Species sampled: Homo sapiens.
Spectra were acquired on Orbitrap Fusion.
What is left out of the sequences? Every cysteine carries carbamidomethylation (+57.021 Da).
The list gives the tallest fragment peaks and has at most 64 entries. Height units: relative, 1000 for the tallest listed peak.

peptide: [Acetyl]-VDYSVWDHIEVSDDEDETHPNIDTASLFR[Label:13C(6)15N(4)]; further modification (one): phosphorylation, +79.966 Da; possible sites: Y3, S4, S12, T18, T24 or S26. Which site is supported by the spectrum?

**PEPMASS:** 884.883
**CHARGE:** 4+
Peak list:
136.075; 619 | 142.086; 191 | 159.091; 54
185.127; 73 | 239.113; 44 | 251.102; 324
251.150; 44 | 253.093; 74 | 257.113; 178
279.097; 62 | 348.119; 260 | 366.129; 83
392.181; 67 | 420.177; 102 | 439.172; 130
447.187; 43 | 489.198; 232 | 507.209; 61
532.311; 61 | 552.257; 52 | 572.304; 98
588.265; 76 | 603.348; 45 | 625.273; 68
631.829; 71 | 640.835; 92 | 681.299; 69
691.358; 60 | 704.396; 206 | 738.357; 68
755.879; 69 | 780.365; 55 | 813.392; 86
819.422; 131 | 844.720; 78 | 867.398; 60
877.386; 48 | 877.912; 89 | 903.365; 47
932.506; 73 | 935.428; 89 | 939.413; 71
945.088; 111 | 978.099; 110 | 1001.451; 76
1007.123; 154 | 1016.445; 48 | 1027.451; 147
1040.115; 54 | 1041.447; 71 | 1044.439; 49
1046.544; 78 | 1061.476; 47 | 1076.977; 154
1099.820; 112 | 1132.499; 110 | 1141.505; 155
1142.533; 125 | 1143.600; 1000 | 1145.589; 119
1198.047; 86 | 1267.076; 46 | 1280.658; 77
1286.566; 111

S12 fits y14++ at 813.392, y15++ at 877.912 and y16++ at 935.428; the alternative, T18, fails to. The signal assigned to b4 at 507.209, b8 at 1044.439 and b10 at 1286.566 is compatible with S12 and not with S4. For b3 at 420.177, b4 at 507.209 and b10 at 1286.566, S12 gives a match and placement on Y3 gives none. The residue carrying it is S12: [Acetyl]-VDYSVWDHIEVS[Phospho]DDEDETHPNIDTASLFR[Label:13C(6)15N(4)].

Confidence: almost certain, 99%
Ions assigned: 1143.600 (y10); 136.075 (imm(Y)); 251.102 (internal-YS); 348.119 (internal-DYS-H2O); 489.198 (b4-H2O); 704.396 (y6); 142.086 (b1); 257.113 (b2); 1141.505 (y20-H3PO4++); 1076.977 (y19-H3PO4++); 1027.451 (y18-H3PO4++); 819.422 (y7); 439.172 (internal-WDH); 1286.566 (b10); 420.177 (b3); 572.304 (y10++); 640.835 (y11++); 877.912 (y15++); 935.428 (y16++); 1198.047 (y21-H3PO4++); 813.392 (y14++); 366.129 (internal-DYS); 1046.544 (y9); 1280.658 (y11); 588.265 (b5-H2O); 253.093 (internal-DH); 932.506 (y8); 185.127 (y1); 631.829 (y11-H2O++); 755.879 (y13++); 392.181 (a3); 279.097 (internal-DY); 532.311 (y4); 507.209 (b4); 691.358 (y12++); 159.091 (imm(W)); 552.257 (internal-WDHI); 1044.439 (b8); 877.386 (y22+++); 1016.445 (a8); 603.348 (y5); 251.150 (internal-HI); 239.113 (internal-TH)